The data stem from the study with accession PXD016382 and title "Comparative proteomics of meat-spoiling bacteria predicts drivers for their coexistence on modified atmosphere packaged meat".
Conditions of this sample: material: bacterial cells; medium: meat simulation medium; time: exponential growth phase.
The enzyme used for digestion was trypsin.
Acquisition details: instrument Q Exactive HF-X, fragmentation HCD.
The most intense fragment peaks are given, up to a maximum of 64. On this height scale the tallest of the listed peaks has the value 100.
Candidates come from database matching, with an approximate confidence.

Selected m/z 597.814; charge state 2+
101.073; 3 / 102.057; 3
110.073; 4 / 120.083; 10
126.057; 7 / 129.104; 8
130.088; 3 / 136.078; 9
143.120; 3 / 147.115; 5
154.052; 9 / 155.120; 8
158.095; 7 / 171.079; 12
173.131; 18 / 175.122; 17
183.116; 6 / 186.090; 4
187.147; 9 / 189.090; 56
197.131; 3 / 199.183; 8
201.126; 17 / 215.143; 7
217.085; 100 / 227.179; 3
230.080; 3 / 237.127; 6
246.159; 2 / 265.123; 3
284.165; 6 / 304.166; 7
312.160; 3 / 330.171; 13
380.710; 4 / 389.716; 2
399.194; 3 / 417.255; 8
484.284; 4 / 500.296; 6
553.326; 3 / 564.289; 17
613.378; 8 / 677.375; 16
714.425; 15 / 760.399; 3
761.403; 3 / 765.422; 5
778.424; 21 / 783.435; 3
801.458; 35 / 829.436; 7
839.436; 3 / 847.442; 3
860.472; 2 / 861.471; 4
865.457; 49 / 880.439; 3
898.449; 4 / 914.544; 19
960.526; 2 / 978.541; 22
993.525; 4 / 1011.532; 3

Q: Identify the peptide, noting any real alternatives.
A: SELSTLM(ox)IER, secure

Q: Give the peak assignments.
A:
* 217.085 = b2
* 189.090 = a2
* 865.457 = y7
* 801.458 = y7-CH4SO
* 978.541 = y8
* 778.424 = y6
* 914.544 = y8-CH4SO
* 173.131 = int LS-CO
* 201.126 = int LS
* 175.122 = y1
* 564.289 = y4
* 677.375 = y5
* 714.425 = y6-CH4SO
* 330.171 = b3
* 187.147 = int TL-CO
* 417.255 = y3
* 613.378 = y5-CH4SO
* 304.166 = y2
* 215.143 = int TL
* 158.095 = y1-NH3
* 183.116 = int LS-H2O
* 380.710 = y6-H2O++
* 761.403 = y6-NH3
* 312.160 = b3-H2O
* 197.131 = int TL-H2O
* 847.442 = y7-H2O
* 399.194 = b4-H2O
* 102.057 = imm E
* 960.526 = y8-H2O
* 389.716 = y6++

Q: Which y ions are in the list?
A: y1, y2, y3, y4, y5, y6, y7 and y8.

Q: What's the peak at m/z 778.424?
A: What appears at m/z 778.424 is y6, namely the last 6 residues (TLMIER), charge 1+.

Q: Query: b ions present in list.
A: b2 and b3.

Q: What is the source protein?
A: Thioredoxin reductase (trxB, A0A1D2LGG2, Brochothrix thermosphacta), residues 29 to 38.